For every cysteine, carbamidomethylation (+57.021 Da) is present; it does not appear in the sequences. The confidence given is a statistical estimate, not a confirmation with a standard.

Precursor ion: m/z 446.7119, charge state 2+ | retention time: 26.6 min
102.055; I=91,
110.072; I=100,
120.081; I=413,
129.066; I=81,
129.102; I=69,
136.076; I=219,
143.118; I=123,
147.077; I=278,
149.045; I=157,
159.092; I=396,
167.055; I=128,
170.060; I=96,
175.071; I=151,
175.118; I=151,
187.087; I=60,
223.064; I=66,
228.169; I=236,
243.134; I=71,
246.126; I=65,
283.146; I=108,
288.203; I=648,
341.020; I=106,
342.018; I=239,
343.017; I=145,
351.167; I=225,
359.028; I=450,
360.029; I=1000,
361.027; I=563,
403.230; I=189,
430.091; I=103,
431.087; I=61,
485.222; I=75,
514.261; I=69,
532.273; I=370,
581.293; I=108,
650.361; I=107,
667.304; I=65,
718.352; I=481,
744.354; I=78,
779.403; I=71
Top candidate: SSWEDIR
Estimated probability: 99%
Modifications: none
Formula: C38H57N11O14
Precursor error: +0.7 ppm
Matched intensity: 37%
Cleavages seen: 5 of 6
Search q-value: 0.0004
Organism: Equus caballus
Measured neutral mass: 891.409 Da
Stretches of unproven order: none
Fragment annotation: 102.055: immonium E, 147.077: a2, 159.092: immonium W, 175.071: b2, 175.118: y1, 288.203: y2, 351.167: y5-NH3(2+), 403.230: y3, 514.261: y4-H2O, 532.273: y4, 718.352: y5

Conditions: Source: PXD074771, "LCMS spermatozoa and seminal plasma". Species: Equus caballus. The protein sample was treated with trypsin for digestion. Acquisition details: instrument Q Exactive HF, fragmentation HCD.